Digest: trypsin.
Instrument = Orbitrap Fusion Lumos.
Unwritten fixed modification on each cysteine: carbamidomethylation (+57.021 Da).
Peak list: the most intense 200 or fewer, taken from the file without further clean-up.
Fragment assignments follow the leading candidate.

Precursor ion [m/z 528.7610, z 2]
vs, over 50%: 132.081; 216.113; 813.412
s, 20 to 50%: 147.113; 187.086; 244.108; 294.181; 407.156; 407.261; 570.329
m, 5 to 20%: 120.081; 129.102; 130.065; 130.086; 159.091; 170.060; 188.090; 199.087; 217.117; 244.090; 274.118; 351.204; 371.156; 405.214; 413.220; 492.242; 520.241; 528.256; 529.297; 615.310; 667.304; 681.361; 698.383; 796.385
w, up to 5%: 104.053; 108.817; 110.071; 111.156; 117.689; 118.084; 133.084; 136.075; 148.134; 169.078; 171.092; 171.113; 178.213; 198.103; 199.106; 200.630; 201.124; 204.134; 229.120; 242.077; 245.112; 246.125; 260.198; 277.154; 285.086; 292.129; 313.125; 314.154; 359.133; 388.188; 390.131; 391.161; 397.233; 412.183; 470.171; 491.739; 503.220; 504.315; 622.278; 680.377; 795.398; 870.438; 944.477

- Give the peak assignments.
  y1 = 147.113, y2 = 294.181, y3 = 407.261, y4 = 570.329, y5 = 698.383, y6 = 813.412, b2 = 244.108, b3 = 359.133, y1-H2O = 129.102, y1-NH3 = 130.086, y2-NH3 = 277.154, y5-NH3 = 681.361, y6-H2O = 795.398, y6-NH3 = 796.385, y7-NH3(2+) = 491.739, b4-NH3 = 470.171, a2 = 216.113, precursor-NH3(2+) = 520.241, int(DQ) = 244.090, int(QY) = 292.129, int(QYL) = 405.214, int(DQY) = 407.156, immonium F = 120.081, immonium Y = 136.075, immonium W = 159.091, a2 13C = 217.117, b2 13C = 245.112

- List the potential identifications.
  GWDQYLFK (99%)

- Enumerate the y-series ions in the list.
  y1, y2, y3, y4, y5 and y6.

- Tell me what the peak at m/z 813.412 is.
  Peak m/z 813.412 -> y6: the last 6 residues (DQYLFK), charge 1+.

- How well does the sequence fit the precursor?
  The m/z should be 528.7611 in theory, so the error is -0.2 ppm.